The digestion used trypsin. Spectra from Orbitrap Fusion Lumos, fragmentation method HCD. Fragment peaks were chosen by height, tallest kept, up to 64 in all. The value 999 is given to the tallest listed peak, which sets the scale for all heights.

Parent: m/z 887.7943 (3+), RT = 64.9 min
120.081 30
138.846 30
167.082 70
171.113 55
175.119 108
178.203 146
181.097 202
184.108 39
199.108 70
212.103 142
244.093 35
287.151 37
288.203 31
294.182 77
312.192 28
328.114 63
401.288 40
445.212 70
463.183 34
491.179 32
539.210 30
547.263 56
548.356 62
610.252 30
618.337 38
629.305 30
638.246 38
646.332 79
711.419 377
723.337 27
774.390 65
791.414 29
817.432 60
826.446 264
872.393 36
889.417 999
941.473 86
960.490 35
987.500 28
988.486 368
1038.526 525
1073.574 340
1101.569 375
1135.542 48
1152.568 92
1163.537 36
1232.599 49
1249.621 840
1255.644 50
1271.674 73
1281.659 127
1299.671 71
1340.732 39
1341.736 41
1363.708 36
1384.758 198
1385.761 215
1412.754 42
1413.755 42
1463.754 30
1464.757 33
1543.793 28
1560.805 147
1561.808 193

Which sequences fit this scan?
FRENVQDVLPTLPNPDDYFLLR [99%]

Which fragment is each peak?
175.119,y1
288.203,y2
401.288,y3
548.356,y4
711.419,y5
826.446,y6
941.473,y7
1038.526,y8
1152.568,y9
1249.621,y10
1463.754,y12
1560.805,y13
547.263,b4
646.332,b5
774.390,b6
889.417,b7
445.212,b7++
988.486,b8
1101.569,b9
1299.671,b11
1412.754,b12
1135.542,y9-NH3
1232.599,y10-NH3
1543.793,y13-NH3
287.151,b2-NH3
629.305,b5-NH3
872.393,b7-NH3
1281.659,b11-H2O
618.337,a5
960.490,a8
1073.574,a9
1271.674,a11
1384.758,a12
171.113,int PT-CO
181.097,int PT-H2O
184.108,int PN-CO
199.108,int PT
212.103,int PN
244.093,int EN
294.182,int LPT-H2O
312.192,int LPT
328.114,int PDD
491.179,int PDDY
539.210,int PNPDD
638.246,int PDDYF
120.081,imm(F)
1385.761,a12 M+1
1413.755,b12 M+1
1464.757,y12 M+1
1561.808,y13 M+1

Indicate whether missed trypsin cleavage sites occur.
1; cleavage was missed after R2.

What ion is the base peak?
The peak at m/z 889.417 is b7: the first 7 residues (FRENVQD), charge 1+.

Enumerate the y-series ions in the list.
y1, y2, y3, y4, y5, y6, y7, y8, y9, y10, y12 and y13.